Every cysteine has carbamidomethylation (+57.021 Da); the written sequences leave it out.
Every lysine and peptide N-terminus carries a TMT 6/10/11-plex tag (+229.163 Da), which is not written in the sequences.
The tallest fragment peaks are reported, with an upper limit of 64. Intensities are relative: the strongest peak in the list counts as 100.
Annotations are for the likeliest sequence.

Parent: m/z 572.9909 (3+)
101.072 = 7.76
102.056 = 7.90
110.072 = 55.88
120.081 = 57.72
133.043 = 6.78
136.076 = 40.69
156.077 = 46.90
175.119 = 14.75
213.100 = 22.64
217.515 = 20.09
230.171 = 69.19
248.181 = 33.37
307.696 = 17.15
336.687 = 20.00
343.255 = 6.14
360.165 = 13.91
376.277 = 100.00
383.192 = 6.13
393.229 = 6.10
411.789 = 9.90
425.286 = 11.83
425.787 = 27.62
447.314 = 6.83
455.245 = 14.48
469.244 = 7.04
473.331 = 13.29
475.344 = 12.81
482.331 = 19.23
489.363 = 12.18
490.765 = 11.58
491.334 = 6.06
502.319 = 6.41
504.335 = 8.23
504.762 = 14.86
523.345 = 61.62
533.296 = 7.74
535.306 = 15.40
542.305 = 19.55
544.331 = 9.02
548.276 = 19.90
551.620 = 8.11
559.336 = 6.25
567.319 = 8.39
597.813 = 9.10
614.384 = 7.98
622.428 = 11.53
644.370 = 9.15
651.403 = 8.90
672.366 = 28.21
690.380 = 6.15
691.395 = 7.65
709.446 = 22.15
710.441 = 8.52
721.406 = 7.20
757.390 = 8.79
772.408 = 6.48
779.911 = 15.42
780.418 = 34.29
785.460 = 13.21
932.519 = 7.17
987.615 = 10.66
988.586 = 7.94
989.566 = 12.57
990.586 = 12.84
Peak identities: 376.277 -> y1 | 230.171 -> cleaved tag | 523.345 -> y2 | 120.081 -> imm. F | 136.076 -> imm. Y | 709.446 -> y4 | 548.276 -> b7++ | 482.331 -> b2-NH3 | 307.696 -> b3++ | 504.762 -> b6++ | 597.813 -> b8++ | 757.390 -> b4-NH3 | 567.319 -> prec-NH3+++ | 614.384 -> b3 | 469.244 -> b5++ | 133.043 -> imm. C(cam) | 343.255 -> b1
Possible peptides:
* LRDCYASVFK: 0.99
PTMs: only the fixed ones
Elemental formula: C72[13C]8H127N17[15N]2O20S
Explained intensity: 42%
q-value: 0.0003
Protein: CTP synthase 2 (Ctps2, Q5U2N0)
Location: 310-319
Organism: Rattus norvegicus
Precursor neutral mass: 1715.951 Da
Order taken from the database: R2-D3, C4-Y5

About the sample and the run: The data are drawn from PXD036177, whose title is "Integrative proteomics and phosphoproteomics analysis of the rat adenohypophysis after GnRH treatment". This sample is of Rattus norvegicus origin. Sample details: material: adenohypophysis; multiplexed conditions: negative control and GnRH (gonadorelin) treated. The peptides come from proteins digested with trypsin. The fragmentation method was HCD, and the measurements were made on Q Exactive HF.